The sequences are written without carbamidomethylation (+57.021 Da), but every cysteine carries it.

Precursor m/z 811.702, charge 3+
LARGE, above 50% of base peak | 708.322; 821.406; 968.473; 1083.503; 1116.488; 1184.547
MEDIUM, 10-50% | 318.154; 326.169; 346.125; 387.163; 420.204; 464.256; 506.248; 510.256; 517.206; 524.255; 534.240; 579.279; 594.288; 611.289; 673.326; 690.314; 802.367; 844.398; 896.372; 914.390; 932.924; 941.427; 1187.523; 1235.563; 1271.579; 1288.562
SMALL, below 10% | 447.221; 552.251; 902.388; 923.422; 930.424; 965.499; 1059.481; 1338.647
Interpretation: GLM[+15.9949]SFPLDGNNSTDFIEDW[+31.9898]VK
Estimated confidence: 85%
Modifications: oxidation on M3 and dioxidation on W19; Elemental formula: C107H157N25O38S; Calculated monoisotopic mass: 2432.0842 Da; Matched intensity: 63%; Cleavages seen: 9 of 20; Observed mass: 2432.084 Da
Ions assigned: internal-PLD (326.169) | y3-NH3 (447.221) | y3 (464.256) | a5 (524.255) | b5-H2O (534.240) | b5 (552.251) | y4 (579.279) | y5-H2O (690.314) | y5 (708.322) | y6 (821.406) | y16-NH3^2 (932.924) | y16^2 (941.427) | y7 (968.473) | y8 (1083.503) | y9 (1184.547) | y10 (1271.579)

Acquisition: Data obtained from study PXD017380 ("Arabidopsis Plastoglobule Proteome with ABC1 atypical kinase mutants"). Species of origin: Arabidopsis thaliana. Experimental condition: strain: Col-0; time: 2.5 weeks growth; medium: soil, 16 hour photoperiod. The digesting enzyme was trypsin. Data acquired on Q Exactive.